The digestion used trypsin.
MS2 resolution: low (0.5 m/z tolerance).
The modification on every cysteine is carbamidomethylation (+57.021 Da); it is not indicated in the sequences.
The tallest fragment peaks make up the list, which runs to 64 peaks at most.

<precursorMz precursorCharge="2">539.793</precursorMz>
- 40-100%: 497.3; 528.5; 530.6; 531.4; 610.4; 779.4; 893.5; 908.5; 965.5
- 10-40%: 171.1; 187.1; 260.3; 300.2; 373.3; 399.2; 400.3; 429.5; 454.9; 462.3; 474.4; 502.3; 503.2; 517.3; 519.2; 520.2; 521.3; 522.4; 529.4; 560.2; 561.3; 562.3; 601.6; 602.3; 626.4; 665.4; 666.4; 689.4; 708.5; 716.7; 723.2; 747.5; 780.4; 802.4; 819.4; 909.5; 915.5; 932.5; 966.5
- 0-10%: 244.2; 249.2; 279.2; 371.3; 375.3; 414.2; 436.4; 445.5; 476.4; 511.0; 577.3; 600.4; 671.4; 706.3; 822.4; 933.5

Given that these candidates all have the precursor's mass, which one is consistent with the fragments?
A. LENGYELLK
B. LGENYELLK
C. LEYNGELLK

Option B, LGENYELLK. Match counts for b and y ions: 10 for A, 15 for B and 9 for C.

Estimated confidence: 99%
Identified fragments: 260.3 (y(2)) | 373.3 (y(3)) | 502.3 (y(4)) | 665.4 (y(5)) | 779.4 (y(6)) | 908.5 (y(7)) | 454.9 (y(7)^2+) | 965.5 (y(8)) | 171.1 (b(2)) | 300.2 (b(3)) | 414.2 (b(4)) | 577.3 (b(5)) | 706.3 (b(6)) | 819.4 (b(7)) | 932.5 (b(8)) | 560.2 (b(5)-17) | 802.4 (b(7)-17) | 915.5 (b(8)-17) | 530.6 (precursor-18^2+) | 503.2 (y(4) 13C) | 666.4 (y(5) 13C) | 780.4 (y(6) 13C) | 909.5 (y(7) 13C) | 933.5 (b(8) 13C) | 966.5 (y(8) 13C)